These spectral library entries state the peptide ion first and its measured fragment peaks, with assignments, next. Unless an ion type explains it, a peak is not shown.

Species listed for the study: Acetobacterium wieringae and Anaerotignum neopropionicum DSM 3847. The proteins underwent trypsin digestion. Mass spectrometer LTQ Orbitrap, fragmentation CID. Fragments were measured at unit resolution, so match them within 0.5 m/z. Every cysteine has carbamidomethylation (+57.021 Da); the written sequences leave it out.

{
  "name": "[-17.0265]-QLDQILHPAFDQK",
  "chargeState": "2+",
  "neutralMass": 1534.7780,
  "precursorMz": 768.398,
  "peakList": [[258.17,14,"y2-NH3"],[275.03,17,"y2"],[468.18,19,"b4"],[537.37,7,"y4"],[553.16,16,"a5"],[581.23,56,"b5"],[590.16,16,"y5-H2O or y10-H2O++"],[598.85,7,"y10++"],[608.36,7,"y5"],[687.44,6,"y6-H2O"],[694.23,14,"b6"],[705.34,100,"y6"],[706.50,10,"y6 isotope"],[759.68,10,"p-H2O++"],[803.39,11,"a7"],[824.36,18,"y7-H2O"],[825.49,3,"y7-H2O isotope"],[831.31,60,"b7"],[832.44,8,"b7 isotope"],[842.42,45,"y7"],[843.50,5,"y7 isotope"],[937.47,3,"y8-H2O"],[955.48,34,"y8"],[956.47,6,"y8 isotope"],[999.57,8,"b9"],[1068.67,3,"y9"],[1146.47,9,"b10"],[1261.81,76,"b11"],[1389.47,8,"b12"],[1390.31,4,"b12 isotope"]]
}
P(correct): 99%

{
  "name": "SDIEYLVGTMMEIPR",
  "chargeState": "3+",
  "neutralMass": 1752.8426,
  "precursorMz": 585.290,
  "peakList": [[445.26,22,"b4"],[467.79,100,"y8++"],[496.37,28,"y4-H2O"],[555.32,16,"b10++"],[645.58,70,"y5"],[646.57,18,"y5 isotope"],[685.68,24,"b12++"],[742.03,28,"b13++"],[820.41,26,"b7"]]
}
P(correct): 99%

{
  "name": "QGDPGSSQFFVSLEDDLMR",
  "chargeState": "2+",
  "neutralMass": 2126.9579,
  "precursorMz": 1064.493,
  "peakList": [[525.36,4,"b6-NH3"],[757.23,3,"b8"],[778.39,14,"y6"],[779.56,2,"y6 isotope"],[887.28,20,"b9-NH3"],[891.43,14,"y7"],[904.46,7,"b9"],[905.60,10,"y16-H2O++"],[914.57,100,"y16++"],[960.50,3,"y8-H2O"],[978.39,60,"y8"],[979.43,20,"y8 isotope"],[1000.51,2,"y18++"],[1051.51,5,"b10"],[1055.60,31,"p-H2O++"],[1132.53,6,"b11-H2O"],[1133.41,6,"b11-NH3"],[1150.48,20,"b11"],[1224.38,22,"y10"],[1225.31,2,"y10 isotope"],[1371.45,10,"y11"],[1479.56,3,"b14"],[1482.58,2,"y12-NH3"],[1576.61,3,"b15-H2O"],[1586.58,11,"y13"],[1587.71,3,"y13 isotope"],[1594.61,3,"b15"],[1691.81,5,"b16-H2O"],[1805.66,2,"b17-NH3"],[1827.58,9,"y16"],[1828.51,6,"y16 isotope"]]
}
P(correct): 99%

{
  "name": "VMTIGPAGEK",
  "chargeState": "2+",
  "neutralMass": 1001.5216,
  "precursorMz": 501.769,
  "peakList": [[203.25,6,"a2"],[230.96,8,"b2"],[333.35,22,"y3"],[404.32,9,"y4"],[483.26,25,"y5-H2O"],[492.76,100,"p-H2O++"],[558.36,6,"y6"],[671.22,5,"y7"],[772.27,8,"y8"]]
}
P(correct): 95%

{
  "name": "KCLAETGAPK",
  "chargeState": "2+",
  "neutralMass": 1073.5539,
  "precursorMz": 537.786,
  "peakList": [[226.22,5,"y2-H2O"],[244.25,16,"y2"],[271.22,4,"b2-H2O"],[272.09,7,"b2-NH3"],[289.26,10,"b2"],[473.56,14,"b4 or y5"],[528.73,100,"p-H2O++"],[602.31,25,"y6 or b5"],[673.46,21,"y7"],[685.43,4,"b6-H2O"],[786.50,31,"y8"],[787.59,4,"y8 isotope"],[831.46,25,"b8"],[832.41,4,"b8 isotope"],[929.56,4,"y9-NH3"],[946.46,71,"y9"],[947.54,10,"y9 isotope"]]
}
P(correct): 99%